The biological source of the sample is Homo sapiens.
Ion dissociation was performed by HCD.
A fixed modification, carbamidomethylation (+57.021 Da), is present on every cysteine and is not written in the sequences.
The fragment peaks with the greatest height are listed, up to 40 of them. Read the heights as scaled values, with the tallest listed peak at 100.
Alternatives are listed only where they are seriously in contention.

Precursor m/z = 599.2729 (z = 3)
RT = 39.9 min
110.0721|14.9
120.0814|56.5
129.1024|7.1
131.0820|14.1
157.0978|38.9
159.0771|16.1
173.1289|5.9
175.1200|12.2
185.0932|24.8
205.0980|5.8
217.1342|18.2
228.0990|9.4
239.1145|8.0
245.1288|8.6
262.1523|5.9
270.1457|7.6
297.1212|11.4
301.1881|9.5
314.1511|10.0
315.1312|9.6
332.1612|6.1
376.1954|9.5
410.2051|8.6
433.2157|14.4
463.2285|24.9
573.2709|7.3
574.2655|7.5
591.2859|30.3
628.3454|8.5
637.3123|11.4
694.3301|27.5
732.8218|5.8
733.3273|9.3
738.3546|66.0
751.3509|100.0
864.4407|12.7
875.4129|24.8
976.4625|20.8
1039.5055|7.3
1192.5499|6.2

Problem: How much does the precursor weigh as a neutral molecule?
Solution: Applying (m/z − 1.00728) × 3 yields 1794.797 Da.

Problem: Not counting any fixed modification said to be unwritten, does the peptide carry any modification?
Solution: Modifications to report: none.

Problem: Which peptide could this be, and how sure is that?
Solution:
1. SPFGTNSETHFQSNSR: 99%

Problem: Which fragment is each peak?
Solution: 110.07 immonium H | 120.08 immonium F | 131.08 internal-GT-CO | 157.10 a2+ | 159.08 internal-GT | 175.12 y1+ | 185.09 b2+ | 205.10 internal-FG | 239.11 internal-TH | 245.13 y2-NH3+ | 262.15 y2+ | 314.15 b3-H2O+ | 332.16 b3+ | 376.20 y3+ | 463.23 y4+ | 573.27 y5-H2O+ | 574.27 y5-NH3+ | 591.29 y5+ | 732.82 y13++ | 733.33 y13++ isotope | 738.35 y6+ | 875.41 y7+ | 976.46 y8+ | 1192.55 y10+